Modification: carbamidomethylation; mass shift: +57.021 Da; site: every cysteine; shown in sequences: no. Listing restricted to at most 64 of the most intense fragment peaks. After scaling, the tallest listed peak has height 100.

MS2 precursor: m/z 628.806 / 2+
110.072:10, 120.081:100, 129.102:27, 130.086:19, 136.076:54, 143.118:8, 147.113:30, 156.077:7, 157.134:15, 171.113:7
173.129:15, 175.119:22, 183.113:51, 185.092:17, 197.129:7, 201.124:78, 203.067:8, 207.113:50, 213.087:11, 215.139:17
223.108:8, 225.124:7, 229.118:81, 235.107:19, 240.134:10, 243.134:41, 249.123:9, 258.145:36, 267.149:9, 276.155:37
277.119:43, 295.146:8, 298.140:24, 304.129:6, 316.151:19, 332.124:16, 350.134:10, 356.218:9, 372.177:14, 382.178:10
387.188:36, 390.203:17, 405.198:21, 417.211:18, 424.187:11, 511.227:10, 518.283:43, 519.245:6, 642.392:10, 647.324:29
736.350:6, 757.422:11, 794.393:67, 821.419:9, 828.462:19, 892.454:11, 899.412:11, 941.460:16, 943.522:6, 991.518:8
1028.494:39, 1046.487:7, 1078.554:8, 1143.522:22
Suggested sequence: LDSFFELEEK 99%
Formula: C58H85N11O20
Monoisotopic mass: 1255.5972 Da
Share of listed intensity explained: 72%
Backbone bonds with an ion: 9 of 9
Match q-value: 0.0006
Order not fixed by the main ion series: none
Fragment matches:
F immonium 120.081
y1-18 129.102
y1-17 130.086
y1 147.113
a2 201.124
internal DS 203.067
internal SF-28 207.113
internal EL-28 215.139
internal EL-18 225.124
b2 229.118
internal SF 235.107
internal EL 243.134
internal FE-28 249.123
y2-18 258.145
internal FF-28 267.149
y2 276.155
internal FE 277.119
internal FF 295.146
b3-18 298.140
b3 316.151
internal DSF-18 332.124
internal DSF 350.134
internal ELE 372.177
internal SFF 382.178
y3-18 387.188
internal FEL 390.203
y3 405.198
internal FFE 424.187
y4 518.283
internal FELE 519.245
y5 647.324
y6 794.393
y7 941.460
y8 1028.494
y9 1143.522

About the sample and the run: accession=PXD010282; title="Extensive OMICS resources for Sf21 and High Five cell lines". Species listed for the study: Spodoptera frugiperda and Trichoplusia ni. Recorded for this sample: strain: Sf21; material: cells; extract: tryptic peptides, high pH reversed-phase prefractionated; method: MaxQuant Andromeda peak list, HCD FTMS. The enzyme used for digestion was trypsin. The software merged each recognised isotope cluster into one peak at charge 1.